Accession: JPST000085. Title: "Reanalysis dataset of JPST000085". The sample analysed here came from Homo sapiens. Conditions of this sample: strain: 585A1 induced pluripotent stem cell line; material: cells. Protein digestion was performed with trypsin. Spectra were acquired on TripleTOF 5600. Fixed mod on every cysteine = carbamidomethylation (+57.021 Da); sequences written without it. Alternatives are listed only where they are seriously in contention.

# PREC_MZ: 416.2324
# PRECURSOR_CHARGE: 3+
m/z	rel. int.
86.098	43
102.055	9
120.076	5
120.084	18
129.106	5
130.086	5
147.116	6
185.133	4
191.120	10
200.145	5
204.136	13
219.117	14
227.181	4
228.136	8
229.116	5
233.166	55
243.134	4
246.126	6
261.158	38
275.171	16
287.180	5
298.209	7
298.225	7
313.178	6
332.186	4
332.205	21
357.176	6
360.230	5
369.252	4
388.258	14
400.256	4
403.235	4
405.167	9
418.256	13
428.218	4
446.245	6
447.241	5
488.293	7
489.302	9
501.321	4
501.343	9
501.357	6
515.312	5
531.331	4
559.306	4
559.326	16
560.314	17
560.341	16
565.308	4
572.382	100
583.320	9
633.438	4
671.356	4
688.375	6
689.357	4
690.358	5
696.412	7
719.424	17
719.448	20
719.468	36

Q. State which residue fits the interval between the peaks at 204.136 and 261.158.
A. The spacing comes out at 57.022. That corresponds to glycine (G), residue mass 57.021.

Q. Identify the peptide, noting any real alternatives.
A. AFINLEAAGVGGK
Certainty: 99%

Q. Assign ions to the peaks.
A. immonium L/I at 86.098; immonium E at 102.055; immonium F at 120.084; y1-NH3 at 130.086; y1 at 147.116; a2 at 191.120; y2 at 204.136; b2 at 219.117; y3 at 261.158; y4 at 360.230; b4 at 446.245; y6 at 488.293; a5 at 531.331; b5 at 559.326; b6 at 688.375